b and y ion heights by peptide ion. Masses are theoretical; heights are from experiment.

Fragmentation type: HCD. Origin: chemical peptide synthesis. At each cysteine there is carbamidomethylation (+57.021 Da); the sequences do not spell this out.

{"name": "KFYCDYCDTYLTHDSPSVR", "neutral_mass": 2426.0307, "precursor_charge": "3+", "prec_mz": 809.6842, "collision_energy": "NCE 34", "mz": [175.119, 274.187, 276.171, 361.219, 399.199, 439.234, 449.723, 458.272, 506.265, 545.304, 587.796, 599.265, 627.234, 638.320, 660.331, 695.833, 714.292, 775.849, 797.390, 857.380, 877.355, 898.438, 914.894, 941.874, 994.909, 1011.522, 1037.385, 1076.441, 1077.433, 1149.975, 1152.412, 1174.585, 1253.460, 1275.633, 1390.660, 1416.524], "rel_int": [290, 30, 100, 30, 350, 100, 150, 270, 60, 999, 40, 30, 50, 60, 569, 20, 110, 50, 460, 40, 80, 549, 40, 10, 50, 230, 40, 40, 20, 10, 60, 100, 60, 60, 20, 10], "ion": ["y1", "y2", "b2", "y3", "y7^2", "b3", "y8^2", "y4", "y9^2", "y5", "y10^2", "b4", "b9^2", "y11^2", "y6", "y12^2", "b5", "y13^2", "y7", "y14^2", "b6", "y8", "y15^2", "b14^2", "y16^2", "y9", "b7", "y17^2", "b17^2", "y18^2", "b8", "y10", "b9", "y11", "y12", "b10"]}

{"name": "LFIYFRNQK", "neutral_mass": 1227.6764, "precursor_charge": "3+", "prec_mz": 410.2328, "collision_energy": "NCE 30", "mz": [147.113, 261.160, 346.696, 428.227, 484.769, 545.315, 558.303, 692.384, 855.447, 968.531], "rel_int": [80, 240, 80, 470, 589, 110, 300, 500, 999, 60], "ion": ["y1", "b2", "y5^2", "y6^2", "y7^2", "y4", "y8^2", "y5", "y6", "y7"]}

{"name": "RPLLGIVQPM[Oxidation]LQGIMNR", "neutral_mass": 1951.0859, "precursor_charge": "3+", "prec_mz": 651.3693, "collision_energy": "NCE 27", "mz": [175.119, 289.162, 325.721, 375.255, 420.202, 439.285, 487.811, 533.286, 537.351, 538.273, 561.329, 590.308, 617.871, 650.435, 718.366, 749.503, 831.451, 877.562, 978.486, 1075.539, 1121.650], "rel_int": [40, 30, 60, 60, 100, 100, 60, 30, 100, 999, 90, 320, 40, 509, 190, 370, 200, 859, 60, 559, 40], "ion": ["y1", "y2", "b6^2", "b7^2", "y3", "b8^2", "b9^2", "y4", "b5", "y9^2", "b10^2", "y5", "b11^2", "b6", "y6", "b7", "y7", "b8", "y8", "y9", "b10"]}

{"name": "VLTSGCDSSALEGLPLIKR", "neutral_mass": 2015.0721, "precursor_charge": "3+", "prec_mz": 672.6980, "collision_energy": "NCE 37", "mz": [175.119, 213.160, 303.214, 313.721, 416.298, 519.837, 529.382, 626.435, 642.388, 699.901, 739.519, 779.917, 796.540, 808.427, 851.943, 902.467, 925.583, 978.420, 1038.667, 1109.704, 1196.736, 1283.768, 1398.795], "rel_int": [250, 340, 130, 150, 110, 10, 70, 999, 30, 30, 80, 20, 559, 40, 50, 50, 430, 10, 260, 160, 120, 90, 60], "ion": ["y1", "b2", "y2", "y5^2", "y3", "y9^2", "y4", "y5", "y12^2", "y13^2", "y6", "y14^2", "y7", "y15^2", "y16^2", "y17^2", "y8", "b10", "y9", "y10", "y11", "y12", "y13"]}

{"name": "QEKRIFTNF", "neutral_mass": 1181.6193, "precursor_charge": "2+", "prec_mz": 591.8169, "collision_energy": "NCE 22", "mz": [166.086, 258.108, 280.129, 381.177, 452.256, 463.266, 509.277, 527.788, 528.245, 542.305, 655.389, 797.430, 802.457, 903.505, 925.525, 1017.548], "rel_int": [140, 210, 370, 230, 100, 350, 999, 110, 70, 110, 160, 190, 250, 200, 509, 80], "ion": ["y1", "b2", "y2", "y3", "b7^2", "y7^2", "b8^2", "y8^2", "y4", "b4", "b5", "y6", "b6", "b7", "y7", "b8"]}